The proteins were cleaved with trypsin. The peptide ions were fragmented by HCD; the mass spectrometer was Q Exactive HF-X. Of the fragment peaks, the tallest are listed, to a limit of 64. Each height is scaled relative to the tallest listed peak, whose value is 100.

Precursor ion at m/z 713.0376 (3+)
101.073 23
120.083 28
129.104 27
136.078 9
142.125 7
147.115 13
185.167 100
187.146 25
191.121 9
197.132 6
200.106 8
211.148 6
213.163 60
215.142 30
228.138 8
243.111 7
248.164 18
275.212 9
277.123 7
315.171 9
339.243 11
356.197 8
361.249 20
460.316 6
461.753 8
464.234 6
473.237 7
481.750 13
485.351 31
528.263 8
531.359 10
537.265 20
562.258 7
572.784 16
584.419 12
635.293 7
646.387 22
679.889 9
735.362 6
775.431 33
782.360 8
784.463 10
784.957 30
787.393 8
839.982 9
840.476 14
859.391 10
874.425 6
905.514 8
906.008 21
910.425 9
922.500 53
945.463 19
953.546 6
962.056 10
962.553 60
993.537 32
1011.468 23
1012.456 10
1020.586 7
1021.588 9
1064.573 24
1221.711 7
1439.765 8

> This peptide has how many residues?
20 residues.

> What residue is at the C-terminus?
It is lysine (K).

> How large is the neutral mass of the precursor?
The calculation (m/z − 1.00728) × 3 returns 2136.091 Da.

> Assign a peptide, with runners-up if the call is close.
- LTEDKAESAQAAFEDAVITK (confidence 0.99)

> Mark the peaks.
922.500 y8, 775.431 y7, 993.537 y9, 215.142 b2, 120.083 imm. F, 129.104 y1-H2O, 187.146 a2, 1064.573 y10, 101.073 imm. Q, 646.387 y6, 361.249 y3, 537.265 b10²⁺, 945.463 b9, 248.164 y2, 572.784 b11²⁺, 147.115 y1, 531.359 y5, 528.263 b10-H2O²⁺, 787.393 b7, 461.753 y8²⁺, 473.237 b9²⁺, 464.234 b9-H2O²⁺, 197.132 b2-H2O, 874.425 b8, 460.316 y4
Likely co-fragmented peptide: LSNVTQFMAEER [z=2] - 315.171 b3, 635.293 y5, 782.360 y6, 910.425 y7, 1011.468 y8